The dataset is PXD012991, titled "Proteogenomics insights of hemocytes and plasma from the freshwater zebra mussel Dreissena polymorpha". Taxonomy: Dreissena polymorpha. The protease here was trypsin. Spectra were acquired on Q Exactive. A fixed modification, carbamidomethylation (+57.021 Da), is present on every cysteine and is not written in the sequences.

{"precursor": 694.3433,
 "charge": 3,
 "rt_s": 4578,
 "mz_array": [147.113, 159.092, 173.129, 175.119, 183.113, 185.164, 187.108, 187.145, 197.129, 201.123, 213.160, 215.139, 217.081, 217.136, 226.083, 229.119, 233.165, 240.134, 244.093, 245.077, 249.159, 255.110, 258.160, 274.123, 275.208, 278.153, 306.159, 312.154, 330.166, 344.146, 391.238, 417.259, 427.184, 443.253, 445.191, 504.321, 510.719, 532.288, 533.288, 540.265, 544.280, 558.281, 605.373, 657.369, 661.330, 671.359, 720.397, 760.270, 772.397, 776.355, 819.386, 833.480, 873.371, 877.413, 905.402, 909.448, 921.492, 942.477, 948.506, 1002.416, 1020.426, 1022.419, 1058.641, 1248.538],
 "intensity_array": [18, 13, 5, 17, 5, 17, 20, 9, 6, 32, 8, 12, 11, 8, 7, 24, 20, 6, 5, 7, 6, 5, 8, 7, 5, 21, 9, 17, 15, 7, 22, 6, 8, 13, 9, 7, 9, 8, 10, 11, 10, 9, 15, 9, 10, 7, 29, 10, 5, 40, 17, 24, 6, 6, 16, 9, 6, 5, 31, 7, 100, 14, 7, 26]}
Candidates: {"FIRDEDEDLDLDTILMK": 0.99}
Calculated monoisotopic mass: 2080.0034 Da
Matched intensity: 65%
Cleavages seen: 14 of 16
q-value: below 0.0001
Observed mass: 2080.008 Da
Order not fixed by the main ion series: F1-R3
Assigned peaks:
mz,ion
147.113,y1
187.145,TI-28 internal
197.129,TI-18 internal
201.123,DL-28 internal
215.139,TI internal
217.081,DT internal
229.119,DL internal
233.165,a2
245.077,DE internal
278.153,y2
312.154,LDT-18 internal
330.166,LDT internal
344.146,DLD internal
391.238,y3
417.259,b3
443.253,LDTI internal
445.191,DLDT internal
504.321,y4
510.719,b8^2
532.288,b4
605.373,y5
661.330,b5
720.397,y6
776.355,b6
833.480,y7
905.402,b7
948.506,y8
1002.416,b8-18
1020.426,b8
1248.538,b10